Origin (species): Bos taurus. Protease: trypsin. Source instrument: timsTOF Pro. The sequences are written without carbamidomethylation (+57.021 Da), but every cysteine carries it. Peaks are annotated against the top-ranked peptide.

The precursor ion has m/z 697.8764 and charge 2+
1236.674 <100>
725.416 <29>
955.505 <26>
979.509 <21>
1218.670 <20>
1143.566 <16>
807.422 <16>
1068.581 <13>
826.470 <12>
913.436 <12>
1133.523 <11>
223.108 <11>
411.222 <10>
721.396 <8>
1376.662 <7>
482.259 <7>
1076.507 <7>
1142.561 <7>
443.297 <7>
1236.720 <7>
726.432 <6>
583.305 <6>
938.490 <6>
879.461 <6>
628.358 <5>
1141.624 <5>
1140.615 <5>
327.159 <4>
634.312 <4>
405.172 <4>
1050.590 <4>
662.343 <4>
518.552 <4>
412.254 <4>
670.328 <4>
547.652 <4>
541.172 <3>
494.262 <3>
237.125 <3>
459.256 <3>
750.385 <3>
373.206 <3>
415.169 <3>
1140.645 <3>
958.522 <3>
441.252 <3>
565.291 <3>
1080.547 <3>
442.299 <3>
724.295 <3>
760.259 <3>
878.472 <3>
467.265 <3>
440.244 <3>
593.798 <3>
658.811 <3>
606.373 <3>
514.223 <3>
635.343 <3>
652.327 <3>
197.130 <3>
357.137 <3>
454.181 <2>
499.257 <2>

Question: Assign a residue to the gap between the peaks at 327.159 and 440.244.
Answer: Between the peaks lies a gap of 113.085, matching leucine or isoleucine (L/I), for which the residue mass is 113.084.

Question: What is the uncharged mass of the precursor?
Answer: Take the m/z, subtract 1.00728, multiply what remains by 2, and you get 1393.738 Da.

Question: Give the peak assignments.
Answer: 327.159 -> b4, 373.206 -> y3, 411.222 -> int. PALE, 412.254 -> a5, 440.244 -> b5, 482.259 -> int. PIAAE, 628.358 -> y6, 652.327 -> b7-H2O, 670.328 -> b7, 725.416 -> y7, 826.470 -> y8, 938.490 -> y9-NH3, 955.505 -> y9, 1050.590 -> y10-H2O, 1068.581 -> y10, 1218.670 -> y12-H2O, 1236.674 -> y12

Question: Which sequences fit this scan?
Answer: ASPALETPIAAEPK
Assignment confidence: 99%
Likely co-fragmented peptide: SYYTASDYPVVK, 2+, precursor 696.84. Ions: 442.299 -> y4, 807.422 -> y7, 979.509 -> y9, 1142.561 -> y10